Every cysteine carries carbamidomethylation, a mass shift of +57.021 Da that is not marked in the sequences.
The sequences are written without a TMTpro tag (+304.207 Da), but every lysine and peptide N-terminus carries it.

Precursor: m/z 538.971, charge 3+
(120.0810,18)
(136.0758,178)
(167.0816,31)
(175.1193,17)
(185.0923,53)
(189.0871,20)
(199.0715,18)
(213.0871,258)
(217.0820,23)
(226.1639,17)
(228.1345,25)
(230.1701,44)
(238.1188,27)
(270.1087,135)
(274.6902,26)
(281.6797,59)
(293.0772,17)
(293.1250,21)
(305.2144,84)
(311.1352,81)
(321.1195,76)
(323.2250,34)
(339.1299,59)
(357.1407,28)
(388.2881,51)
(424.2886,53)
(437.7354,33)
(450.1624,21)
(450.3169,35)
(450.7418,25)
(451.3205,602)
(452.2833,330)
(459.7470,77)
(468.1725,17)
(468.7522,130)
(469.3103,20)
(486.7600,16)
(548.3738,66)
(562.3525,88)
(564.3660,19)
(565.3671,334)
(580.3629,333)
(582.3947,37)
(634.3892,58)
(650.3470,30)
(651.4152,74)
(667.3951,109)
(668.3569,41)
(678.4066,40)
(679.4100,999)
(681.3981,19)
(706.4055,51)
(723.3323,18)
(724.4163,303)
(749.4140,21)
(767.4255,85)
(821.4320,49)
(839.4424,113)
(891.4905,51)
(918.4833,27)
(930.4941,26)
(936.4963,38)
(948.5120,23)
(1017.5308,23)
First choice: FLNPDGSEK, almost certain, 99%
PTMs: only the fixed ones | Elemental formula: C60[13C]14H117N13[15N]4O22 | Calculated mass: 1613.8910 Da | Share of listed intensity explained: 78% | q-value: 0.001 | Source protein: Prostacyclin synthase (Ptgis, O35074) | Location: 410-418 | Order taken from the database: none
Peak assignments: {"451.3205": "y1", "226.1639": "y1^2", "580.3629": "y2", "667.3951": "y3", "724.4163": "y4", "839.4424": "y5", "936.4963": "y6", "468.7522": "y6^2", "452.2833": "b1", "565.3671": "b2", "679.4100": "b3", "891.4905": "b5", "948.5120": "b6", "562.3525": "y2-H2O", "281.6797": "y2-H2O^2", "706.4055": "y4-H2O", "821.4320": "y5-H2O", "918.4833": "y6-H2O", "459.7470": "y6-H2O^2", "930.4941": "b6-H2O", "1017.5308": "b7-H2O", "424.2886": "a1", "651.4152": "a3", "185.0923": "internal PD-CO", "189.0871": "internal SE-CO", "199.0715": "internal SE-H2O", "213.0871": "internal PD", "217.0820": "internal SE", "228.1345": "internal LN", "270.1087": "internal PDG", "357.1407": "internal PDGS", "120.0810": "immonium F", "305.2144": "tag ion"}

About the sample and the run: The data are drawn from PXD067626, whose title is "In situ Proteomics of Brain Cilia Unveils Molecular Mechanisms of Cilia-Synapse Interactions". Species: Mus musculus. Recorded for this sample: extract: streptavidin-enriched biotinylated proteins; fraction: fraction 6. Protein digestion was performed with trypsin. The experiment used HCD for fragmentation.